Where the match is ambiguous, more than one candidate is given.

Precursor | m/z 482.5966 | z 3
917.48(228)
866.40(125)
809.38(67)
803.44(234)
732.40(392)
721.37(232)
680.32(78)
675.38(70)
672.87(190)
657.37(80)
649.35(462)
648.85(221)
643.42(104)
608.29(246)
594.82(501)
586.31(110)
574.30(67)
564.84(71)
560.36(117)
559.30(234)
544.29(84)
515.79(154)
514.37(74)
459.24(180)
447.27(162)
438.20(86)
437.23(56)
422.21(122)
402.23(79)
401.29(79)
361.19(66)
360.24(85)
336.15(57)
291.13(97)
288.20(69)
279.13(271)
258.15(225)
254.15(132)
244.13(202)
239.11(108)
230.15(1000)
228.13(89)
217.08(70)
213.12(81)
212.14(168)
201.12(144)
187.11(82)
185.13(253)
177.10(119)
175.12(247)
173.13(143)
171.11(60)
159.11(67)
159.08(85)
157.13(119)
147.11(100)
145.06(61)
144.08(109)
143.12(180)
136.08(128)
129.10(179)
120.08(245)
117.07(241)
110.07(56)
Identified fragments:
| m/z | ion |
|---|---|
| 117.07 | a1 |
| 145.06 | b1 |
| 157.13 | int(LA-CO) |
| 159.08 | int(AS) |
| 173.13 | int(SL-CO) |
| 175.12 | y1 |
| 185.13 | int(LA) |
| 201.12 | int(SL) |
| 228.13 | int(LN) |
| 230.15 | a2 |
| 258.15 | b2 |
| 360.24 | y3 |
| 402.23 | y8²⁺ |
| 447.27 | y4 |
| 459.24 | y9²⁺ |
| 515.79 | y10²⁺ |
| 559.30 | y11²⁺ |
| 586.31 | y12-NH3²⁺ |
| 594.82 | y12²⁺ |
| 657.37 | y6-H2O |
| 675.38 | y6 |
| 732.40 | y7 |
| 803.44 | y8 |
| 917.48 | y9 |
Best match: [Carbamidomethyl]-SLASLNAGDLSGKR
Confidence in the match: 75%
Alternative assignments: anything else (confidence 25%)
Observed mass: 1444.768 Da

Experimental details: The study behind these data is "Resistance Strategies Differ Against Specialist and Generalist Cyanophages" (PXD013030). The sample: organism: Synechococcus; treatment: cyanophage infection. Enzyme: trypsin. Instrument used: Q Exactive. Fragmentation used: HCD.